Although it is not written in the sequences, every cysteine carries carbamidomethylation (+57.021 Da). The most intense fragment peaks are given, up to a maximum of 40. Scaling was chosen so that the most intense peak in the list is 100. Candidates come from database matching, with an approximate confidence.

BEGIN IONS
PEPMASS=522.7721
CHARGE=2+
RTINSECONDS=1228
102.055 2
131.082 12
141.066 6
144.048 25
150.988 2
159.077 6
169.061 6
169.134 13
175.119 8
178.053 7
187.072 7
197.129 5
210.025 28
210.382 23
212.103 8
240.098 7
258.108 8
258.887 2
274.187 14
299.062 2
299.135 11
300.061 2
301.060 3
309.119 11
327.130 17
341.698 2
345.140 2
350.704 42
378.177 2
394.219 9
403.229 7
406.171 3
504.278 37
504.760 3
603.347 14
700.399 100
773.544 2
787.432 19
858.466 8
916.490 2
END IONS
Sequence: EGASPVTEVR, probability 0.99
PTMs: none | Matched intensity: 69% | Cleavages seen: 8 of 9 | Order not fixed by the main ion series: E1-G2
Assignments: 175.119 = y1 | 274.187 = y2 | 403.229 = y3 | 504.278 = y4 | 603.347 = y5 | 700.399 = y6 | 350.704 = y6(2+) | 787.432 = y7 | 394.219 = y7(2+) | 858.466 = y8 | 187.072 = b2 | 258.108 = b3 | 345.140 = b4 | 341.698 = y6-H2O(2+) | 169.061 = b2-H2O | 240.098 = b3-H2O | 327.130 = b4-H2O | 102.055 = a1 | 159.077 = a2 | 169.134 = internal PV-CO | 197.129 = internal PV

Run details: The material is from Homo sapiens. Conditions of this sample: strain: U2OS; material: cells; method: Q Exactive HF; fraction: F0. Digestion of the proteins employed trypsin. Acquired with HCD fragmentation.